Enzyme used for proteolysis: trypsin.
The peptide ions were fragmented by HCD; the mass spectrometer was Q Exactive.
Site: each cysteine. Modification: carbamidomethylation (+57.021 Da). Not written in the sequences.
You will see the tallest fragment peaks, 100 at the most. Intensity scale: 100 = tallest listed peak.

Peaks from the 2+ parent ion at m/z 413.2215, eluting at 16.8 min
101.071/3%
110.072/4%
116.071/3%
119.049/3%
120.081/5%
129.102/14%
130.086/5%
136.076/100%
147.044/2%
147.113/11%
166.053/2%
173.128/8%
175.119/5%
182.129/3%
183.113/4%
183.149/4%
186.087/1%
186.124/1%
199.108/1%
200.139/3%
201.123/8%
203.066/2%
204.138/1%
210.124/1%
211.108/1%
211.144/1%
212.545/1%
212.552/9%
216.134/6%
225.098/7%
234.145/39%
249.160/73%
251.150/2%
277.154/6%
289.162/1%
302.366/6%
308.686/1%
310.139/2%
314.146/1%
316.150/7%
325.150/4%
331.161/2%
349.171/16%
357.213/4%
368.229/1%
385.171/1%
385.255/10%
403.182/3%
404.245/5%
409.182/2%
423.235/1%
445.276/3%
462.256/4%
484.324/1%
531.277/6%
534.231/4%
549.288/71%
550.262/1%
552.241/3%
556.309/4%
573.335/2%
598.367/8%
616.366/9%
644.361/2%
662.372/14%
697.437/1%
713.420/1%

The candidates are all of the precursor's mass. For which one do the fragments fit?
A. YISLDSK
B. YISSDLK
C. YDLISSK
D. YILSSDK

Final answer: A, YISLDSK. The number of matched b and y ions is 7 for A, 5 for B, 3 for C and 5 for D.

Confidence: 98%
Peak identities: 129.102 (y1-H2O); 130.086 (y1-NH3); 136.076 (imm(Y)); 147.113 (y1); 173.128 (int. IS-CO); 183.113 (int. IS-H2O); 201.123 (int. IS); 203.066 (int. DS); 216.134 (y2-H2O); 234.145 (y2); 249.160 (a2); 277.154 (b2); 316.150 (int. SLD); 331.161 (y3-H2O); 349.171 (y3); 403.182 (int. SLDS); 462.256 (y4); 531.277 (y5-H2O); 549.288 (y5); 644.361 (y6-H2O); 662.372 (y6)